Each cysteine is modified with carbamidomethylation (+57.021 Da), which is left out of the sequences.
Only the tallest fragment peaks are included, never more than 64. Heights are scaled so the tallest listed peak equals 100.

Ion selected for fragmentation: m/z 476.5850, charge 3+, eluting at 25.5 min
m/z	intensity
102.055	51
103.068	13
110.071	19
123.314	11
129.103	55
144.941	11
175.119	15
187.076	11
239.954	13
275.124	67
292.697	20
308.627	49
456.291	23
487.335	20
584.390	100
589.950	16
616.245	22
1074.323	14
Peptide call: HHPEDVEPALRK
Posterior probability: 90%
Modifications: none
Share of listed intensity explained: 76%
Bonds covered: 4 of 11
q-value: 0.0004
From protein: Aldo-keto reductase family 1 member A1 (AKR1A1, P14550)
Protein positions: 86-97
Residues whose order the peaks leave open: P3-D5, V6-E7, A9-K12
Marked peaks:
584.390,y5
275.124,b2
129.103,y1-H2O
102.055,Imm-E
308.627,b5 2+
616.245,b5
487.335,y4
292.697,y5 2+
110.071,Imm-H

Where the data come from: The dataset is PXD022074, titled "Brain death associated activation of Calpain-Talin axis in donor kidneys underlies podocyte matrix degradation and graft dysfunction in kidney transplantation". The sample analysed here came from Homo sapiens. Conditions of this sample: run type: fraction series; material: kidney cortex biopsy, pooled; fraction: gel slice 20. Digested with trypsin. MS/MS acquired on Q Exactive HF.